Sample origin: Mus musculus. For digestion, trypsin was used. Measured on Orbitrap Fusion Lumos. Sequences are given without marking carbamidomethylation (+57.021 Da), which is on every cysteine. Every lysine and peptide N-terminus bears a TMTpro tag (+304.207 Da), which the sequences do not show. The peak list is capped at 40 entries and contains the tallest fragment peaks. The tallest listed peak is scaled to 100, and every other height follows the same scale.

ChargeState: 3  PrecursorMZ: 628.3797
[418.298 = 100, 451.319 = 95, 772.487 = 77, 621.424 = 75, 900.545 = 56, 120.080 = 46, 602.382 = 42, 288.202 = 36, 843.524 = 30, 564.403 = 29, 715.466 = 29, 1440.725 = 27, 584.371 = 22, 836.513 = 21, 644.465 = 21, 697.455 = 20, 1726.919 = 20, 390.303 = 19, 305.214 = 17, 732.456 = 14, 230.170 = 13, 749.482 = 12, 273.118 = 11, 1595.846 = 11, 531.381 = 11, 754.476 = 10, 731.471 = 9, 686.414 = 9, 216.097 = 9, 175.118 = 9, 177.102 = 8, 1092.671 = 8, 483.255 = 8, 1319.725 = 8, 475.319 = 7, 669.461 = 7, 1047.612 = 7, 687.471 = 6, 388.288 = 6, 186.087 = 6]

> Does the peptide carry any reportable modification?
Nope.

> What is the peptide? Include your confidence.
LPSLGAGFSQGLK
Match probability: 99%

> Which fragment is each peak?
  120.080 immonium F
  186.087 internal QG
  216.097 internal SQ
  273.118 internal SQG
  305.214 tag ion
  390.303 a1
  418.298 b1
  451.319 y1
  483.255 internal PSLGAG
  564.403 y2
  584.371 b3-H2O
  602.382 b3
  621.424 y3
  687.471 a4
  697.455 b4-H2O
  715.466 b4
  731.471 y4-H2O
  732.456 y4-NH3
  749.482 y4
  754.476 b5-H2O
  772.487 b5
  836.513 y5
  843.524 b6
  900.545 b7
  1047.612 b8
  1319.725 b11

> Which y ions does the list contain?
y1, y2, y3, y4 and y5.